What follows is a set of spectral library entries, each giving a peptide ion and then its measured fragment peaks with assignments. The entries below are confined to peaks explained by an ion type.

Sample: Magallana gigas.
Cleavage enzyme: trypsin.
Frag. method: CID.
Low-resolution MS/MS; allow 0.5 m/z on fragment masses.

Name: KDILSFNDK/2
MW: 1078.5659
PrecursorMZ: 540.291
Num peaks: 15
226.20 68 b2-H2O
357.29 79 b3
470.37 110 b4
523.33 214 y4
524.31 62 y4 isotope
531.56 999 parent-H2O²⁺
557.30 96 b5
610.34 297 y5
611.37 142 y5 isotope
723.44 197 y6
724.48 82 y6 isotope
836.52 238 y7
837.42 102 y7 isotope
951.49 485 y8
952.53 235 y8 isotope
Confidence in the match: 0.99

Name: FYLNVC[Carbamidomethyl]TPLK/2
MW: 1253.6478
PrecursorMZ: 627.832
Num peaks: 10
283.22 441 a2
311.21 499 b2
458.30 388 y4
637.35 298 b5
717.37 643 y6
797.43 312 b6
831.42 755 y7
832.38 322 y7 isotope
944.51 999 y8
945.48 449 y8 isotope
Confidence in the match: 0.98

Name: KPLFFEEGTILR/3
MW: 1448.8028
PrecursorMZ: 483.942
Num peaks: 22
288.33 397 y2
335.86 295 y6-H2O²⁺
344.90 116 y6²⁺
381.92 669 b6²⁺
401.37 325 y3
446.42 999 b7²⁺
475.02 421 b8²⁺
478.01 592 parent-H2O³⁺
486.36 268 b4
502.36 199 y4
525.33 221 b9²⁺
541.38 558 y5-H2O
559.32 562 y5
560.41 113 y5 isotope
581.96 289 b10²⁺
633.42 455 b5
634.38 157 b5 isotope
638.57 116 b11²⁺
670.44 607 y6-H2O
688.54 213 y6
762.49 424 b6
891.52 115 b7
Confidence in the match: 0.99

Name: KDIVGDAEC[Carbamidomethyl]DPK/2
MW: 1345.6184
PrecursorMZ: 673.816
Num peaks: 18
244.21 297 y2 or b2
339.28 36 b3-H2O
357.27 99 b3
446.30 72 y8²⁺
456.29 40 b4
519.33 42 y4
628.36 139 b6
629.33 38 b6 isotope
665.13 187 parent-H2O²⁺
719.31 90 y6
828.49 42 b8
891.32 144 y8
892.42 72 y8 isotope
990.42 80 y9
991.34 39 y9 isotope
1103.45 999 y10 or b10
1218.55 129 y11
1219.46 38 y11 isotope
Confidence in the match: 0.99

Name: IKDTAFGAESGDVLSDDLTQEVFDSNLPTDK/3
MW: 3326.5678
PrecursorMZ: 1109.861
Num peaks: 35
460.20 278 y4
573.30 100 y5
676.43 81 b6
774.36 134 y7
852.35 93 b17-H2O²⁺ or y15-H2O²⁺
889.41 235 y8
890.40 92 y8 isotope
933.30 151 b9
968.33 117 b19²⁺
1019.40 116 y9-NH3 or y18²⁺
1023.69 104 b20-H2O²⁺
1032.52 128 b20²⁺
1036.43 591 y9
1037.47 206 y9 isotope
1087.97 137 b21-H2O²⁺
1097.47 126 b21²⁺
1135.55 182 y10
1136.48 102 y10 isotope
1146.61 194 b22²⁺
1198.07 95 y22²⁺
1211.22 87 b23-H2O²⁺
1246.59 78 y11-H2O
1247.58 133 y11-NH3
1264.53 218 y11
1265.55 122 y11 isotope
1268.80 89 b24-H2O²⁺
1277.75 205 b24²⁺
1291.63 161 b13
1378.60 97 b26²⁺
1392.61 96 y12
1404.60 101 b14
1425.83 333 b27-H2O²⁺
1434.79 999 b27²⁺
1493.74 180 y13
1591.42 87 b30²⁺
Confidence in the match: 0.99